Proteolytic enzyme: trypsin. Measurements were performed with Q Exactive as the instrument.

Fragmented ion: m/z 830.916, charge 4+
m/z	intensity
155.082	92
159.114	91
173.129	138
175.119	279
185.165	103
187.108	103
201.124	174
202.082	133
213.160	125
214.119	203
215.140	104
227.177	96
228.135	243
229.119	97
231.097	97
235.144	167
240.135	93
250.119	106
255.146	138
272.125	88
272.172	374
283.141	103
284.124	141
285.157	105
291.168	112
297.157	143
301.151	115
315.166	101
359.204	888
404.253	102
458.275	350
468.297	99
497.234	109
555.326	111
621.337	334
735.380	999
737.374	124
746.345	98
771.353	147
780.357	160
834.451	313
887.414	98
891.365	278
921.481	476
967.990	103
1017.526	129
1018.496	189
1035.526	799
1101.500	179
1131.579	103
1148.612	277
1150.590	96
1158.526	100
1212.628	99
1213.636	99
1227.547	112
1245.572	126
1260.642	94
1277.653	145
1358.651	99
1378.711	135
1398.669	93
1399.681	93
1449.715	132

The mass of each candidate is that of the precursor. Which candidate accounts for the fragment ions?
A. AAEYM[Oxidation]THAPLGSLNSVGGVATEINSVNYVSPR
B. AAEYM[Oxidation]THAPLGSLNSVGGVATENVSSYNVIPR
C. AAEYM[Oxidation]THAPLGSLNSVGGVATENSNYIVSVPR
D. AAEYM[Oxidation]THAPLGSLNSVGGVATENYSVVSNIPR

A (AAEYM[Oxidation]THAPLGSLNSVGGVATEINSVNYVSPR). For the b and y ions, the match counts are 19 for A, 13 for B, 14 for C and 13 for D.

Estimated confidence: 98%
Peak annotations:
- 159.114: internal-SV-28
- 173.129: internal-SL-28
- 175.119: y1
- 187.108: internal-SV
- 201.124: internal-SL
- 202.082: internal-NS
- 214.119: internal-VN
- 228.135: internal-LN
- 231.097: internal-TE
- 255.146: y2-17
- 272.125: b3
- 272.172: y2
- 283.141: internal-NSV-18
- 285.157: internal-GGVA
- 297.157: internal-SLN-18
- 301.151: internal-NSV
- 315.166: internal-SLN
- 359.204: y3
- 458.275: y4
- 621.337: y5
- 735.380: y6
- 771.353: b15-18^2+
- 780.357: b15^2+
- 834.451: y7
- 891.365: b8
- 921.481: y8
- 1017.526: y9-18
- 1018.496: y9-17
- 1035.526: y9
- 1101.500: b10
- 1131.579: y10-17
- 1148.612: y10
- 1158.526: b11
- 1227.547: b12-18
- 1245.572: b12
- 1277.653: y11
- 1358.651: b13
- 1378.711: y12